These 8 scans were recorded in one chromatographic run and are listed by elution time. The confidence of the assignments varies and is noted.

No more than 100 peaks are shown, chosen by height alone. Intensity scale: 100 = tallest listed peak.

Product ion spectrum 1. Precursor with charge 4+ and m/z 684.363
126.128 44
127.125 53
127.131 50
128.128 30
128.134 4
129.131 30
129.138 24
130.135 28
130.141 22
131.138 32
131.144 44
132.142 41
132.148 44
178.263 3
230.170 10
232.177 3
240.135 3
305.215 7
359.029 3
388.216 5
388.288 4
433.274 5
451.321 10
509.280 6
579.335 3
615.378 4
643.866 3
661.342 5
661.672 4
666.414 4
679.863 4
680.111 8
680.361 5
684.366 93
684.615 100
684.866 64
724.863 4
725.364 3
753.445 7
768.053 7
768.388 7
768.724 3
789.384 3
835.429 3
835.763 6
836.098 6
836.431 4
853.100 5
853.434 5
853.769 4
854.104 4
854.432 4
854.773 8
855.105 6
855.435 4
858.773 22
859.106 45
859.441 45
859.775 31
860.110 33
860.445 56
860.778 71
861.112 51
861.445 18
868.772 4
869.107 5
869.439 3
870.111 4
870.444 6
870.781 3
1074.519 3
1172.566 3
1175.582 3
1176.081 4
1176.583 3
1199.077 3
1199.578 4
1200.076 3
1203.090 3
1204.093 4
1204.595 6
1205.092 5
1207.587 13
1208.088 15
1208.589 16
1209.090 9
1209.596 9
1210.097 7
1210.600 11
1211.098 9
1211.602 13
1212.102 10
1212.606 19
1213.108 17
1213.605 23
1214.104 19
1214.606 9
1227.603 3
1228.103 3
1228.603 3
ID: (+304.21)-QK(+304.21)YEESQSELESSQK(+304.21) plus a sodium ion in place of a proton (+21.982 Da), site not determined - fairly high
Ions assigned:
126.128 reporter ion
127.125 reporter ion
127.131 reporter ion
128.128 reporter ion
128.134 reporter ion
129.131 reporter ion
129.138 reporter ion
130.135 reporter ion
130.141 reporter ion
131.138 reporter ion
131.144 reporter ion
132.142 reporter ion
132.148 reporter ion
305.215 intact tag
433.274 b1
451.321 y1
643.866 b5++
666.414 y3
679.863 p-H2O++++
680.111 p-NH3++++
680.361 p-NH3++++ M+1
684.366 p++++
684.615 p++++ M+1
684.866 p++++ M+2
724.863 y10++
725.364 y10++ M+1
753.445 y4
789.384 y11++
870.444 b9++

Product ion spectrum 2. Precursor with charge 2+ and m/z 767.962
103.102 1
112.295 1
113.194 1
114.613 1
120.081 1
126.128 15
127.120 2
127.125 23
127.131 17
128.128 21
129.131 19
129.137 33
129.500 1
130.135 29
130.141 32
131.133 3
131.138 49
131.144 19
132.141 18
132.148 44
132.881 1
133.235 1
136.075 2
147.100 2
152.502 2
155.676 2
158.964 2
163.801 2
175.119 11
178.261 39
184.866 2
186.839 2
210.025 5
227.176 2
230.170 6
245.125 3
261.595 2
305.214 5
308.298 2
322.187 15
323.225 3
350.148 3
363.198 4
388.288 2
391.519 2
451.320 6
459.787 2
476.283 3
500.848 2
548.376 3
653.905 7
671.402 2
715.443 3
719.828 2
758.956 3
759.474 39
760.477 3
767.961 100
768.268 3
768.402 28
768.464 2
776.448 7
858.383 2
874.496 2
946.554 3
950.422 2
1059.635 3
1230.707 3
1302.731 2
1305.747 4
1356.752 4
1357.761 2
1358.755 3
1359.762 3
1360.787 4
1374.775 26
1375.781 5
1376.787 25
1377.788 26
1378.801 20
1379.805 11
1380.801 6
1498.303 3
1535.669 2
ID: VEK(+304.21)DGLILTSR - high
Ions assigned:
126.128 reporter ion
127.120 reporter ion
127.125 reporter ion
127.131 reporter ion
128.128 reporter ion
129.131 reporter ion
129.137 reporter ion
130.135 reporter ion
130.141 reporter ion
131.133 reporter ion
131.138 reporter ion
131.144 reporter ion
132.141 reporter ion
132.148 reporter ion
175.119 y1
245.125 y2-NH3
305.214 intact tag
363.198 y3
476.283 y4
653.905 y9++
758.956 p-H2O++
759.474 y7
760.477 y7 M+1
767.961 p++
768.464 p++ M+1
776.448 b4
874.496 y8
946.554 b6
1059.635 b7
1360.787 b10

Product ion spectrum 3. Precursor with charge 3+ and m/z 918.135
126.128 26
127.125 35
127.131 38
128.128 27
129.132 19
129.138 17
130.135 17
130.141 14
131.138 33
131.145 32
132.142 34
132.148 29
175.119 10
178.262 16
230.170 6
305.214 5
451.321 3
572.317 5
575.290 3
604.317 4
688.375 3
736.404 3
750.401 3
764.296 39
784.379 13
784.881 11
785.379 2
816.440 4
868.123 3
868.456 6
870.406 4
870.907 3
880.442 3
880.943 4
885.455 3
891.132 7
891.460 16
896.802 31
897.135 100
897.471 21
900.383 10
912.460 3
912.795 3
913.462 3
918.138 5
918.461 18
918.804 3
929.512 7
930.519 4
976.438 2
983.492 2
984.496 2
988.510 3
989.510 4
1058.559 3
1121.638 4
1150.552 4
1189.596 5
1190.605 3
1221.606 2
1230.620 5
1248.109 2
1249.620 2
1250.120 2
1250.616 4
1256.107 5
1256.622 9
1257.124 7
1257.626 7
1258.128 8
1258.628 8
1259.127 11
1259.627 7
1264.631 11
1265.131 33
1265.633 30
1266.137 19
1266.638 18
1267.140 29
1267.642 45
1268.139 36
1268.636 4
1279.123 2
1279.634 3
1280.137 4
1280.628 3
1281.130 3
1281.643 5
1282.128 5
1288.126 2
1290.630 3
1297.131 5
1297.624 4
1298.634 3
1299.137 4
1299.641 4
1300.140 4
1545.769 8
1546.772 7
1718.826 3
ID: (+304.21)-K(+304.21)M(+15.99)EGDLNEMEIQLSQANR and a sodium ion in place of a proton (+21.982 Da), position not fixed by the fragments - low
Ions assigned:
126.128 reporter ion
127.125 reporter ion
127.131 reporter ion
128.128 reporter ion
129.132 reporter ion
129.138 reporter ion
130.135 reporter ion
130.141 reporter ion
131.138 reporter ion
131.145 reporter ion
132.142 reporter ion
132.148 reporter ion
175.119 y1
305.214 intact tag
575.290 y5
604.317 b5++
688.375 y6
816.440 y7
870.406 y15++
870.907 y15++ M+1
896.802 p-CH4SO+++
918.138 p+++
929.512 y8
930.519 y8 M+1
1058.559 y9
1189.596 y10
1190.605 y10 M+1
1545.769 y13
1546.772 y13 M+1

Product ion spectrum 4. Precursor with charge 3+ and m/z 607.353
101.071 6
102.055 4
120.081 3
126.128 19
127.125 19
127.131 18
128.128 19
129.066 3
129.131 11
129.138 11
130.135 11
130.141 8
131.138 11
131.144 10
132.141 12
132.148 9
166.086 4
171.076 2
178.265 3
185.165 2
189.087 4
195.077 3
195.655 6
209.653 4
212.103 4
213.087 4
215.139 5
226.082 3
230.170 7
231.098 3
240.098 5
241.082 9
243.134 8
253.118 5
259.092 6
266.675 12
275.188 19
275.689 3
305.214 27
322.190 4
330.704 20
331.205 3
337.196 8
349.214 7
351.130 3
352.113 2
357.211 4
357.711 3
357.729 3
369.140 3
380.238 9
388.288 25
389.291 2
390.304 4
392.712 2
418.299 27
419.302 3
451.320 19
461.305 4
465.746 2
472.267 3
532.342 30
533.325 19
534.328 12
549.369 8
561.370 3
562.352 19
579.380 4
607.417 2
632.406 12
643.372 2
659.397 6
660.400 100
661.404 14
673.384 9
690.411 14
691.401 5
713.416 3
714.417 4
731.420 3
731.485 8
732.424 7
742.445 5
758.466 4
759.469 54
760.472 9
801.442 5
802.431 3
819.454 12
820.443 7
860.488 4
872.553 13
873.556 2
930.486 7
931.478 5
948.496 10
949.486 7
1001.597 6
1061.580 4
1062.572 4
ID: (+304.21)-LNQVLEEE(-18.01)QK(+304.21) - fairly high
Ions assigned:
101.071 imm(Q)
102.055 imm(E)
126.128 reporter ion
127.125 reporter ion
127.131 reporter ion
128.128 reporter ion
129.131 reporter ion
129.138 reporter ion
130.135 reporter ion
130.141 reporter ion
131.138 reporter ion
131.144 reporter ion
132.141 reporter ion
132.148 reporter ion
212.103 internal E(-18.01)Q-CO
213.087 internal EE(-18.01)-CO
215.139 internal LE-CO
231.098 internal EE-CO
240.098 internal E(-18.01)Q
241.082 internal EE(-18.01)
243.134 internal LE
259.092 internal EE
305.214 intact tag
337.196 y3-NH3++
351.130 internal EE(-18.01)Q-H2O
369.140 internal EE(-18.01)Q
390.304 a1
418.299 b1
419.302 b1 M+1
451.320 y1
465.746 y5-H2O++
532.342 b2
561.370 y2-H2O
562.352 y2-NH3
579.380 y2
632.406 a3
643.372 b3-NH3
660.400 b3
661.404 b3 M+1
673.384 y3-NH3
690.411 y3
742.445 b4-NH3
759.469 b4
760.472 b4 M+1
801.442 y4-H2O
802.431 y4-NH3
819.454 y4
872.553 b5
873.556 b5 M+1
930.486 y5-H2O
948.496 y5
1001.597 b6
1061.580 y6

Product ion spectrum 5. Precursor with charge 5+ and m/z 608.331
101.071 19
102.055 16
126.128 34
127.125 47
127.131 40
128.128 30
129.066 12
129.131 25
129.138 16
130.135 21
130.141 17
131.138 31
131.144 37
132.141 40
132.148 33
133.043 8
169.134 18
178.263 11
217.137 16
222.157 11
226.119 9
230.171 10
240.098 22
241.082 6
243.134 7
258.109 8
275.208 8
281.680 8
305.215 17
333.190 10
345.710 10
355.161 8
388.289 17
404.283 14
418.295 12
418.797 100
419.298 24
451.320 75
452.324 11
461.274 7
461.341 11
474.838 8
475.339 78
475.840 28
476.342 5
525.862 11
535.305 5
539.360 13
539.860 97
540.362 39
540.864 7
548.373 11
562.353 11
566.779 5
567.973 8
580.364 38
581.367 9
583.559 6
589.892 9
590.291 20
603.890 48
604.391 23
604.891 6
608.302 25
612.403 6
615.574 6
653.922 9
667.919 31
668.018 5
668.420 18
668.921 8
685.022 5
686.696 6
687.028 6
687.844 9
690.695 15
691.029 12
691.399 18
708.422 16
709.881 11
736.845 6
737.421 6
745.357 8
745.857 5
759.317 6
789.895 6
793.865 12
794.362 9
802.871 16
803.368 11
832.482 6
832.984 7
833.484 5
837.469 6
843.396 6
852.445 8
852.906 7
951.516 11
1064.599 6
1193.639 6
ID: (+304.21)-VK(+304.21)LEQQVDDLEGSLEQEK(+304.21) plus a calcium ion in place of two protons (+37.947 Da), site not determined - fairly high
Ions assigned:
101.071 imm(Q)
102.055 imm(E)
126.128 reporter ion
127.125 reporter ion
127.131 reporter ion
128.128 reporter ion
129.131 reporter ion
129.138 reporter ion
130.135 reporter ion
130.141 reporter ion
131.138 reporter ion
131.144 reporter ion
132.141 reporter ion
132.148 reporter ion
240.098 internal EQ-H2O
243.134 internal LE
258.109 internal EQ
281.680 y2-H2O++
305.215 intact tag
345.710 y3-H2O++
404.283 b1
418.797 b2++
419.298 b2++ M+1
451.320 y1
452.324 y1 M+1
475.339 b3++
475.840 b3++ M+1
476.342 b3++ M+2
539.860 b4++
540.362 b4++ M+1
540.864 b4++ M+2
562.353 y2-H2O
580.364 y2
581.367 y2 M+1
603.890 b5++
604.391 b5++ M+1
604.891 b5++ M+2
667.919 b6++
668.420 b6++ M+1
668.921 b6++ M+2
687.844 y9++
691.399 y3-NH3
708.422 y3
736.845 y10-NH3++
745.357 y10++
745.857 y10++ M+1
793.865 y11-H2O++
794.362 y11-H2O++ M+1
802.871 y11++
803.368 y11++ M+1
832.482 b9++
832.984 b9++ M+1
833.484 b9++ M+2
837.469 y4
843.396 y12-H2O++

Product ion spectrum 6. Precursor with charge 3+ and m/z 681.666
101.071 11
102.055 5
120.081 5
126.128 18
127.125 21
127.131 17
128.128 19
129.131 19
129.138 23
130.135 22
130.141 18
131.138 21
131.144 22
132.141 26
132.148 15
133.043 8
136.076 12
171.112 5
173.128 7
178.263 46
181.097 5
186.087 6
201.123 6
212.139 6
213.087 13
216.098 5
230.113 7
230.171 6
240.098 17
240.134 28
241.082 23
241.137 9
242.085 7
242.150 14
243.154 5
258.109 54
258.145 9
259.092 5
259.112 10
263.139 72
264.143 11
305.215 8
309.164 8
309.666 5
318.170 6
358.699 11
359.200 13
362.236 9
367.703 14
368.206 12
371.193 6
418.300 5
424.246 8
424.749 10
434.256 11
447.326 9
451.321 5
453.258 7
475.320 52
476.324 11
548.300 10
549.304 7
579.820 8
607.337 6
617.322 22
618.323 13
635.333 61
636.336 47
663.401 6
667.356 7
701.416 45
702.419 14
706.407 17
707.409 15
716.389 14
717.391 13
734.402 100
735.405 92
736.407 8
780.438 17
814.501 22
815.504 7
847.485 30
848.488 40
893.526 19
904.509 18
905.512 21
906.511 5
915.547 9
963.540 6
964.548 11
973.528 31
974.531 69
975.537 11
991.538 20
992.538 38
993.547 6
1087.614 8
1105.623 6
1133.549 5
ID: (+304.21)-GLPELTNENGQYC(+57.02)PF - high
Ions assigned:
101.071 imm(Q)
102.055 imm(E)
120.081 imm(F)
126.128 reporter ion
127.125 reporter ion
127.131 reporter ion
128.128 reporter ion
129.131 reporter ion
129.138 reporter ion
130.135 reporter ion
130.141 reporter ion
131.138 reporter ion
131.144 reporter ion
132.141 reporter ion
132.148 reporter ion
133.043 imm(C(cam))
136.076 imm(Y)
263.139 y2
264.143 y2 M+1
305.215 intact tag
362.236 b1
447.326 a2
475.320 b2
476.324 b2 M+1
701.416 b4
702.419 b4 M+1
814.501 b5
815.504 b5 M+1
915.547 b6

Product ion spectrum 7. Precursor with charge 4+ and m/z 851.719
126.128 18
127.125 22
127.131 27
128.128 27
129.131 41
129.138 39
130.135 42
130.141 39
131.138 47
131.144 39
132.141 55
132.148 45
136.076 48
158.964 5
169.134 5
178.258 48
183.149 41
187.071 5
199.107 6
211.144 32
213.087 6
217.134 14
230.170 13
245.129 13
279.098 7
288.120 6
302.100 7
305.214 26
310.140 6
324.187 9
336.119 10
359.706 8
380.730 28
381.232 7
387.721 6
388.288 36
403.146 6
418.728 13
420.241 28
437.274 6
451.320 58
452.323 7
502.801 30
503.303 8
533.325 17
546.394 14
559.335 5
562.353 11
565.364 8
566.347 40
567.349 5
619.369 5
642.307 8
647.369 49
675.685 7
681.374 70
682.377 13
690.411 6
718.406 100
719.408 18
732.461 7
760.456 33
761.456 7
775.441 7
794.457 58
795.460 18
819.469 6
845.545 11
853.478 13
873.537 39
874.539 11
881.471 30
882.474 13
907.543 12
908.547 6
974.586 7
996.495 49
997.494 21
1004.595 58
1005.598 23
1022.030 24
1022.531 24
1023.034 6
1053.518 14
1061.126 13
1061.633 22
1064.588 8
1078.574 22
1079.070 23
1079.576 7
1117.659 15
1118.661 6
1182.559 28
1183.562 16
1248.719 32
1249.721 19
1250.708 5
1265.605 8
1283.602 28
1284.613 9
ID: (+304.21)-DINAYN(+0.98)GETPTEK(+304.21)LPFPIIDDK(+304.21) - high
Ions assigned:
126.128 reporter ion
127.125 reporter ion
127.131 reporter ion
128.128 reporter ion
129.131 reporter ion
129.138 reporter ion
130.135 reporter ion
130.141 reporter ion
131.138 reporter ion
131.144 reporter ion
132.141 reporter ion
132.148 reporter ion
136.076 imm(Y)
183.149 internal LP-CO
187.071 internal GE
199.107 internal TP
211.144 internal LP
217.134 internal PF-CO
245.129 internal PF
279.098 internal YN(+0.98)
288.120 internal GET
302.100 internal N(+0.98)GE
305.214 intact tag
336.119 internal YN(+0.98)G
403.146 internal N(+0.98)GET
420.241 b1
451.320 y1
452.323 y1 M+1
502.801 y6++
503.303 y6++ M+1
533.325 b2
546.394 internal K(+304.21)L
562.353 internal EK(+304.21)
566.347 y2
567.349 y2 M+1
619.369 a3
647.369 b3
681.374 y3
682.377 y3 M+1
690.411 a4
718.406 b4
719.408 b4 M+1
760.456 internal PTEK(+304.21)
761.456 internal PTEK(+304.21) M+1
794.457 y4
795.460 y4 M+1
853.478 a5
873.537 internal PTEK(+304.21)L
874.539 internal PTEK(+304.21)L M+1
881.471 b5
882.474 b5 M+1
907.543 y5
908.547 y5 M+1
996.495 b6
997.494 b6 M+1
1004.595 y6
1005.598 y6 M+1
1022.030 b13++
1022.531 b13++ M+1
1023.034 b13++ M+2
1053.518 b7
1061.126 y13++
1061.633 y13++ M+1
1078.574 b14++
1079.070 b14++ M+1
1079.576 b14++ M+2
1182.559 b8
1183.562 b8 M+1
1248.719 y8
1249.721 y8 M+1
1265.605 b9-H2O
1283.602 b9
1284.613 b9 M+1

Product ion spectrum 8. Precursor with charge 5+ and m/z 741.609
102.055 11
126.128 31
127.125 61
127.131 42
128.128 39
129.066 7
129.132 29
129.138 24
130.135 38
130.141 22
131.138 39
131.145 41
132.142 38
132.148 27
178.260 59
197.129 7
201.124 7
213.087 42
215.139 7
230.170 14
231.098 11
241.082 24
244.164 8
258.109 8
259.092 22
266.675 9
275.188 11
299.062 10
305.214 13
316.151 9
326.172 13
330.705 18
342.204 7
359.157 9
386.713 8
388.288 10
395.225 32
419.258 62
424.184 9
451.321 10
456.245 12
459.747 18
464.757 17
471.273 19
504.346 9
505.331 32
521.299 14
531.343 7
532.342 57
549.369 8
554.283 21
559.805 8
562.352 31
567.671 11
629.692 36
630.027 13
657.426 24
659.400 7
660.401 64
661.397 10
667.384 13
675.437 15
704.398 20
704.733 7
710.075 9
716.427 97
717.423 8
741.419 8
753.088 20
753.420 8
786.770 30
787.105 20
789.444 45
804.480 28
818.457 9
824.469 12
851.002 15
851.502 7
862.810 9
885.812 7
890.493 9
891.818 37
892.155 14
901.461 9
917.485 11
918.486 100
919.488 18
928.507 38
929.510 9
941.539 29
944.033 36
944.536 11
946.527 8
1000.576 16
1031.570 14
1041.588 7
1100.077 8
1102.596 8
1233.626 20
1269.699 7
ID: (+304.21)-NLQEEISDLTEQLGEGGK(+304.21)NVHELE(-18.01)K(+304.21) - fairly high
Ions assigned:
102.055 imm(E)
126.128 reporter ion
127.125 reporter ion
127.131 reporter ion
128.128 reporter ion
129.132 reporter ion
129.138 reporter ion
130.135 reporter ion
130.141 reporter ion
131.138 reporter ion
131.145 reporter ion
132.142 reporter ion
132.148 reporter ion
197.129 internal LT-H2O
201.124 internal IS
213.087 internal TE-H2O
215.139 internal LT
231.098 internal TE
241.082 internal EE-H2O
258.109 internal QE
259.092 internal EE
305.214 intact tag
316.151 internal ISD
359.157 internal TEQ
419.258 b1
451.321 y1
471.273 y5++
504.346 a2
532.342 b2
562.352 y2
567.671 y10+++
629.692 y12+++
630.027 y12+++ M+1
657.426 y3-H2O
660.401 b3
661.397 internal GGK(+304.21)N
667.384 y13+++
675.437 y3
710.075 y14+++
753.088 y15+++
753.420 y15+++ M+1
786.770 y16+++
787.105 y16+++ M+1
789.444 b4
804.480 y4
824.469 y17+++
851.002 y10++
851.502 y10++ M+1
890.493 a5
891.818 y19+++
892.155 y19+++ M+1
901.461 b5-NH3
918.486 b5
919.488 b5 M+1
941.539 y5
944.033 y12++
944.536 y12++ M+1
1000.576 y13++
1031.570 b6
1233.626 b8

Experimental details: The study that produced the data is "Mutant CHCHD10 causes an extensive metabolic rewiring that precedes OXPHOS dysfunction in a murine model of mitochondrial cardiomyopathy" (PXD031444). The sample derives from Mus musculus. The sample: material: heart. Digestion: trypsin. Setup: Orbitrap Fusion Lumos, HCD.